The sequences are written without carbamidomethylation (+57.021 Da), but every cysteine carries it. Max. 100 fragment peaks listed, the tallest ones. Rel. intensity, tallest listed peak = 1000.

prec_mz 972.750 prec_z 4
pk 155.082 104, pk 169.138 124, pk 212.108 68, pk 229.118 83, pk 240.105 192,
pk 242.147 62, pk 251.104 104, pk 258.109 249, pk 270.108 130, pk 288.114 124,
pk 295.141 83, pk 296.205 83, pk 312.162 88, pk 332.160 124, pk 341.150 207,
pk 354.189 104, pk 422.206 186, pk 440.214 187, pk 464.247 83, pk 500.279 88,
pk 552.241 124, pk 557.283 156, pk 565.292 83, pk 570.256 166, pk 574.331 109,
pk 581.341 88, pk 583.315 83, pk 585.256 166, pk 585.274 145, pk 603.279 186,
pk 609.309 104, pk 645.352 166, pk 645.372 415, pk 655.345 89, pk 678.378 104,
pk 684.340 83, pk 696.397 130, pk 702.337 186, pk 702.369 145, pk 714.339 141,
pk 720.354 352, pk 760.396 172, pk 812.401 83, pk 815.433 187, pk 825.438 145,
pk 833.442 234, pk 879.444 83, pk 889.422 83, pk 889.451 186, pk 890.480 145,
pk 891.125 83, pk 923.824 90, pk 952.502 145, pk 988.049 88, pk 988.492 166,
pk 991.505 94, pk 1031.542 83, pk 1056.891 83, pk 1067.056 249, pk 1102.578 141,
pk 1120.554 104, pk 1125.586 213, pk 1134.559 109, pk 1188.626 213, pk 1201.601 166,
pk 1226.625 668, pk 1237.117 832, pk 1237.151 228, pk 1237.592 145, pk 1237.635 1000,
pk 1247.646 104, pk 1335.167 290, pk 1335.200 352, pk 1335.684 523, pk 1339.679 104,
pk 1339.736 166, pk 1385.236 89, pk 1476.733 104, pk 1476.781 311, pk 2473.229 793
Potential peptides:
1. EQLSYVIGTEVPVPGGEASAIQSVHITHVEDAANTLR - 99%
Mods: none | Intensity explained: 47% | Backbone bonds with an ion: 19 of 36 | Organism: Escherichia coli | Observed mass: 3886.971 Da | Stretches of unproven order: E1-Q2, L3-V6, G8-T9, P12-V13, P14-E17, S19-A20, I21-V24, A33-R37
What each peak is:
155.082  int PG
229.118  int EV
251.104  int SY
258.109  b2
440.214  b4-H2O
574.331  y5
603.279  b5-H2O
645.372  y6
702.337  b6-H2O
720.354  b6
760.396  y7
815.433  b7-H2O
833.442  b7
889.451  y8
952.502  y17^2+
988.492  y9
991.505  b9
1031.542  y19^2+
1056.891  y31^3+
1067.056  y20^2+
1120.554  b10
1125.586  y10
1201.601  b11-H2O
1226.625  y11
1237.117  y24^2+
1335.200  y26^2+
1339.679  y12
1476.733  y13
2473.229  y24

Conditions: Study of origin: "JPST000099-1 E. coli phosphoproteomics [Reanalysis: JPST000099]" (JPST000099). The sample was obtained from Escherichia coli. The protease here was trypsin. Recorded on TripleTOF 5600.